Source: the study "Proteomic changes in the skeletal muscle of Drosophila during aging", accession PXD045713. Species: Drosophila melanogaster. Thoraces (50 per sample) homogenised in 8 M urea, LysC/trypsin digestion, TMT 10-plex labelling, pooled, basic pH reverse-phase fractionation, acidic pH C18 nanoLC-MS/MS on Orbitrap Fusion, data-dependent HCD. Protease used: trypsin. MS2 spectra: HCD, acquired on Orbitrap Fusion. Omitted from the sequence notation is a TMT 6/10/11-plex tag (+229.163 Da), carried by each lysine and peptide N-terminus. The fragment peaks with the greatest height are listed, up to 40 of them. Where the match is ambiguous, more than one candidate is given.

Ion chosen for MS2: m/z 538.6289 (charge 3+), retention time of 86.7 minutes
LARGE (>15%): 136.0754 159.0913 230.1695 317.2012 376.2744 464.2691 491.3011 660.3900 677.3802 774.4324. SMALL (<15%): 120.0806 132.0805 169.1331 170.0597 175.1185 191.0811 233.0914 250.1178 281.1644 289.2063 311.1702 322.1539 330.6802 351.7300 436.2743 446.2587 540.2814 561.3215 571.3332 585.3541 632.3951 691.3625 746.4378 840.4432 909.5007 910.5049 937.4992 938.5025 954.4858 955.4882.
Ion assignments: {"376.2744": "y1", "491.3011": "y2", "677.3802": "y3", "840.4432": "y4", "954.4858": "y5", "317.2012": "b1", "464.2691": "b2", "561.3215": "b3", "660.3900": "b4", "774.4324": "b5", "937.4992": "b6", "330.6802": "y3-NH3++", "446.2587": "b2-H2O", "289.2063": "a1", "436.2743": "a2", "632.3951": "a4", "746.4378": "a5", "909.5007": "a6", "311.1702": "int(PVN)", "120.0806": "Imm-F", "136.0754": "Imm-Y", "159.0913": "Imm-W", "230.1695": "tag ion", "910.5049": "a6 M+1", "955.4882": "y5 M+1"}
Leading candidate: SFPVNYWDK, very high, 99%
Mods: only the fixed ones
Monoisotopic mass: 1612.8655 Da
Mass error: -0.4 ppm
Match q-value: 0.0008
Order not shown by the fragments: none